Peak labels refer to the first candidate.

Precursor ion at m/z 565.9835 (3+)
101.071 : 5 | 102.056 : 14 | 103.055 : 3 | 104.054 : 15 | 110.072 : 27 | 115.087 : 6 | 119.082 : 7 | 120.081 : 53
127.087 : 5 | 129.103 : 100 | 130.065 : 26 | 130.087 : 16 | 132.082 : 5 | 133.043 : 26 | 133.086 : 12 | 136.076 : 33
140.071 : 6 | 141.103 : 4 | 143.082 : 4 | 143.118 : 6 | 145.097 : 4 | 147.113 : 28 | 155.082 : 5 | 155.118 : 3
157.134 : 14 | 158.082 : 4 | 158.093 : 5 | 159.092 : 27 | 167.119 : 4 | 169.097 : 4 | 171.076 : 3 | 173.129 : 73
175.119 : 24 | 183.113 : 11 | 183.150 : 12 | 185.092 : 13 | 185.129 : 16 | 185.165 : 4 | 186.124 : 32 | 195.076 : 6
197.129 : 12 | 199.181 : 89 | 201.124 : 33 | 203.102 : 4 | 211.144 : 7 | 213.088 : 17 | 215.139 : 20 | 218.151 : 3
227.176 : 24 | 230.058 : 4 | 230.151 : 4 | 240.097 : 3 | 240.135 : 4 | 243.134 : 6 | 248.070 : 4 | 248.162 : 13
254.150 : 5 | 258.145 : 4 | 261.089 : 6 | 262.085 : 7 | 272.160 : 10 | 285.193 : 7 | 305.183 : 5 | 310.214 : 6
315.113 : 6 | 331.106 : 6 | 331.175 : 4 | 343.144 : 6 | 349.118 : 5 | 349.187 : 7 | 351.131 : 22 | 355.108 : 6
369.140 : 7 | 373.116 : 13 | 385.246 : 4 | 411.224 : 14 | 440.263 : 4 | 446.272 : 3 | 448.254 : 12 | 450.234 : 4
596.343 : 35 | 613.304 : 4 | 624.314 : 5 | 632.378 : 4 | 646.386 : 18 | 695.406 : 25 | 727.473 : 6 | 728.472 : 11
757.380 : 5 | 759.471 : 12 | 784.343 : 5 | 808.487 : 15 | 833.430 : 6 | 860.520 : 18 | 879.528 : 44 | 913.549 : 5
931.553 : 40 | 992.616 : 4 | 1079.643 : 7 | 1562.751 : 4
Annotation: 129.103 y1-H2O; 199.181 a2; 879.528 y8; 596.343 y5; 136.076 Imm-Y; 147.113 y1; 133.043 Imm-C(cam); 695.406 y6; 227.176 b2; 130.087 y1-NH3; 808.487 y7; 411.224 y3; 102.056 Imm-E; 248.162 y2; 448.254 int VGKY; 272.160 int SIA; 349.187 int GKY; 285.193 int VGK; 1079.643 y10; 331.106 int TC(cam)S-H2O; 254.150 int SIA-H2O; 349.118 int TC(cam)S; 992.616 y9; 230.151 y2-H2O; 450.234 int GKYT; 385.246 int SIAL; 440.263 y8 2+
Interpretation: LLETC(cam)SIALVGKYTK
Probability: 0.99
PTMs: carbamidomethylation on C5
Formula: C76H130N18O23S
Precursor error: +0.6 ppm
Cleavages seen: 10 of 14
Measured neutral mass: 1694.929 Da
Residues the ladder does not order: E3-C5, G11-K12

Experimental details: The sample was sourced from Homo sapiens. The peptides come from proteins digested with trypsin. The method of fragmentation was HCD.